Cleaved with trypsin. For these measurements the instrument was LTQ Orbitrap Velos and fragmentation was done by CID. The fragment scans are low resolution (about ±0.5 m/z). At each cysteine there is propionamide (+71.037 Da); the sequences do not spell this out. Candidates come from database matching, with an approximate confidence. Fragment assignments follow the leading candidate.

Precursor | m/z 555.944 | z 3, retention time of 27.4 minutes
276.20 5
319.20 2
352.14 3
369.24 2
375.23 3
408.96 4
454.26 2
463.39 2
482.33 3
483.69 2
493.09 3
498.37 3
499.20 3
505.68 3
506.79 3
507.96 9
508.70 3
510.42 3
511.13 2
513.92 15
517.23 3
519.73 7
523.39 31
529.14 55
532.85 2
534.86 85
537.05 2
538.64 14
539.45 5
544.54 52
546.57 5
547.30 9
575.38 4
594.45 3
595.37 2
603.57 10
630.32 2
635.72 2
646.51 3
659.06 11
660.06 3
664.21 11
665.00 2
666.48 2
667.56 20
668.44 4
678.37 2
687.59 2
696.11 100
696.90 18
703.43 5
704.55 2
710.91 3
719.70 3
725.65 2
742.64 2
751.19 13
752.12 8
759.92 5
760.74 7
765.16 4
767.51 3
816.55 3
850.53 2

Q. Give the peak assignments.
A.
y3: 375.23
y7²⁺: 408.96
y9²⁺: 538.64
y5: 575.38
y10²⁺: 603.57
b11²⁺: 646.51
y11²⁺: 667.56
y12²⁺ or b12²⁺: 696.11
y6: 703.43
y6 iso1: 704.55
y13-H2O²⁺ or b13-H2O²⁺: 751.19
y7: 816.55
b7: 850.53

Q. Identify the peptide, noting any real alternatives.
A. M(+15.99)QGQEM(+15.99)ILKAEVEK
Conf.: 0.99

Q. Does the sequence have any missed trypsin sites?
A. The missed-cleavage count is 1, with no cut after K9.

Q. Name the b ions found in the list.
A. b7 and b11.

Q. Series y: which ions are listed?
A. y3, y5, y6, y7, y9, y10 and y11.

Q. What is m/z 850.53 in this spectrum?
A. Ion: b7. m/z: 850.53. Corresponds to the first 7 residues (MQGQEMI), charge 1+.